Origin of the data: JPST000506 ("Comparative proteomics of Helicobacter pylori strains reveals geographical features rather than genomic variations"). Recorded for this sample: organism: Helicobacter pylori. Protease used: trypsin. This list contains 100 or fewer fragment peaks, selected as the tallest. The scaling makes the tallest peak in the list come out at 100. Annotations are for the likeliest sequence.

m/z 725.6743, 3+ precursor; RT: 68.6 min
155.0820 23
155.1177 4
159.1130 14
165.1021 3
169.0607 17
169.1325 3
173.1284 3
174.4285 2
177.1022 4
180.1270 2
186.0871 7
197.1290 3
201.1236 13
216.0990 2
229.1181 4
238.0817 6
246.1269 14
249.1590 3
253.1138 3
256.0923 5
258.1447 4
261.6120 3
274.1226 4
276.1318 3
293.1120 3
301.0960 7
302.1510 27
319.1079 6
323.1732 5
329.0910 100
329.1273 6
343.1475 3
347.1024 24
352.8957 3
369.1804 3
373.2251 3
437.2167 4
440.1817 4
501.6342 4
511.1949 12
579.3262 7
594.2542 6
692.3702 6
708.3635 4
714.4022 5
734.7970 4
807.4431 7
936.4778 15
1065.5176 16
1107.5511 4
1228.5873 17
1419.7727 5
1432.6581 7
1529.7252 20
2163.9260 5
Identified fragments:
- 155.0820: internal-PG
- 169.0607: b2-H2O
- 169.1325: internal-VP-CO
- 173.1284: internal-LS-CO
- 197.1290: internal-VP
- 201.1236: internal-LS
- 229.1181: internal-EV
- 246.1269: internal-C[Carbamidomethyl]L-CO
- 258.1447: y2-H2O
- 274.1226: internal-C[Carbamidomethyl]L
- 293.1120: internal-YE
- 302.1510: internal-PGF
- 319.1079: a3
- 329.0910: b3-H2O
- 347.1024: b3
- 440.1817: internal-FYE
- 579.3262: y4
- 594.2542: internal-PGFYE
- 708.3635: y5
- 807.4431: y6
- 936.4778: y7
- 1065.5176: y8
- 1228.5873: y9
- 1432.6581: y11
- 1529.7252: y12
Assignment: EGC[Carbamidomethyl]LSVPGFYEEVERFEK [firm]
Molecular formula: C97H143N23O32S | Precursor error: +0.9 ppm | Species: Helicobacter pylori | Precursor neutral mass: 2174.001 Da | Order not shown by the fragments: E1-C3, L4-V6, G8-F9, R15-K18